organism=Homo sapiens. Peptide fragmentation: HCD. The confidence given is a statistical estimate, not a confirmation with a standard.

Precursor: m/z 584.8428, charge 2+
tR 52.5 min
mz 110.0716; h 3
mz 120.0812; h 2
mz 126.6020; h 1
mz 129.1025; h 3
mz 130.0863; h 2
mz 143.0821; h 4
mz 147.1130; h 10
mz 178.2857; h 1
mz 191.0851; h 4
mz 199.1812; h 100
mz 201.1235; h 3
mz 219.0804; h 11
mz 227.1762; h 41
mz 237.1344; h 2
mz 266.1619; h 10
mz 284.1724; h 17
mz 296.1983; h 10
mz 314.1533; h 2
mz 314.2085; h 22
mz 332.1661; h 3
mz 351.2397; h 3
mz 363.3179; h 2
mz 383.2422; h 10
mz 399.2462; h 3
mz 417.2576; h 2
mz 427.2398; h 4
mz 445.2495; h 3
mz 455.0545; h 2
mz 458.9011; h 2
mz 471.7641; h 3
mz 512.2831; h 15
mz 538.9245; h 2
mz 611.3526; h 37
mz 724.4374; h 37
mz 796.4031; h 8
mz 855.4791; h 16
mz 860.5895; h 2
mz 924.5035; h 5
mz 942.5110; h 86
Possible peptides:
#1 LLSMLVEVHK (99%)
PTMs: none; Elemental formula: C53H93N13O14S; Precursor error: +2.1 ppm; Explained intensity: 93%; Cleavages seen: 8 of 9; Organism: Homo sapiens; Order not shown by the fragments: none
Fragment assignments: 110.0716 = H immonium | 129.1025 = y(1)-H2O | 130.0863 = y(1)-NH3 | 147.1130 = y(1) | 191.0851 = internal-SM-CO | 199.1812 = a(2) | 201.1235 = internal-LS | 219.0804 = internal-SM | 227.1762 = b(2) | 237.1344 = internal-VH | 266.1619 = y(2)-H2O | 284.1724 = y(2) | 296.1983 = b(3)-H2O | 314.1533 = internal-LSM-H2O | 314.2085 = b(3) | 332.1661 = internal-LSM | 383.2422 = y(3) | 417.2576 = a(4) | 427.2398 = b(4)-H2O | 445.2495 = b(4) | 471.7641 = y(8) 2+ | 512.2831 = y(4) | 611.3526 = y(5) | 724.4374 = y(6) | 855.4791 = y(7) | 924.5035 = y(8)-H2O | 942.5110 = y(8)